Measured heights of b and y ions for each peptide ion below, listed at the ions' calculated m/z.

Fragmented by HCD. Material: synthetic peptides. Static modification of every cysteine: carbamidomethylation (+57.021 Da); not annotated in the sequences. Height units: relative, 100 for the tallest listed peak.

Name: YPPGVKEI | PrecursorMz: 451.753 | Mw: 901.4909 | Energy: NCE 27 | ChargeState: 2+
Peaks
642.382;100 [y6+]
370.221;66 [y7++]
261.123;31 [b2+]
321.695;14 [y6++]
739.435;11 [y7+]
132.102;10 [y1+]
389.239;7 [y3+]
545.329;3 [y5+]
771.404;3 [b7+]

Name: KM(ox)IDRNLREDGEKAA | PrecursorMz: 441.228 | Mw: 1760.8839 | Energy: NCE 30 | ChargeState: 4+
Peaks
545.270;100 [y14+++]
534.607;58 [b13+++]
161.092;50 [y2+]
496.258;50 [y13+++]
737.359;42 [b12++]
420.221;33 [y11+++]
491.909;33 [b12+++]
429.887;25 [b10+++]
558.286;25 [b14+++]
475.251;17 [y5+]

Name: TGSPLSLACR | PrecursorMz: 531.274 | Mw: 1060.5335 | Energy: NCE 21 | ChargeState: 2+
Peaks
408.723;100 [y7++]
816.440;33 [y7+]
452.239;29 [y8++]
606.303;20 [y5+]
246.108;18 [b3+]
406.187;11 [y3+]
519.271;8 [y4+]
159.076;6 [b2+]
456.245;6 [b5+]
719.387;5 [y6+]
335.150;3 [y2+]
543.277;3 [b6+]
656.361;3 [b7+]
903.472;3 [y8+]
175.119;2 [y1+]
343.161;1 [b4+]
480.750;1 [y9++]
960.493;1 [y9+]

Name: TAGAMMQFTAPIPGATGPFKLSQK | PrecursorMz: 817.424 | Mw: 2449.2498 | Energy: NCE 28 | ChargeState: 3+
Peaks
615.846;100 [y12++]
1230.684;67 [y12+]
880.491;36 [y17++]
720.914;32 [y14++]
806.956;30 [y16++]
1010.040;25 [y19++]
301.151;22 [b4+]
756.433;22 [y15++]
230.114;21 [b3+]
1440.821;21 [y14+]
944.520;20 [y18++]
432.191;17 [b5+]
1075.560;12 [y20++]
173.092;11 [b2+]
1005.573;10 [y9+]
904.525;9 [y8+]
362.203;8 [y3+]
691.290;7 [b7+]
838.359;7 [b8+]
1133.631;7 [y11+]
147.113;6 [y1+]
563.232;6 [b6+]
1139.590;6 [y22++]
475.287;5 [y4+]
847.504;5 [y7+]
1010.443;4 [b10+]
503.290;3 [y9++]
538.809;3 [y10++]
1220.580;3 [b12+]
1511.858;3 [y15+]
1612.906;3 [y16+]
275.171;2 [y2+]
424.255;2 [y7++]
452.766;2 [y8++]
603.382;2 [y5+]
672.388;2 [y13++]
939.406;2 [b9+]
1343.768;2 [y13+]

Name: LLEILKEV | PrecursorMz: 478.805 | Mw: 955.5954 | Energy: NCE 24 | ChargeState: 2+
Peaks
730.435;100 [y6+]
227.175;53 [b2+]
601.392;23 [y5+]
356.218;20 [b3+]
488.308;17 [y4+]
843.519;16 [y7+]
375.224;15 [y3+]
839.524;8 [b7+]
469.302;7 [b4+]
422.263;6 [y7++]
118.086;5 [y1+]
420.265;4 [b7++]
247.129;3 [y2+]
582.386;3 [b5+]
365.721;1 [y6++]
710.481;1 [b6+]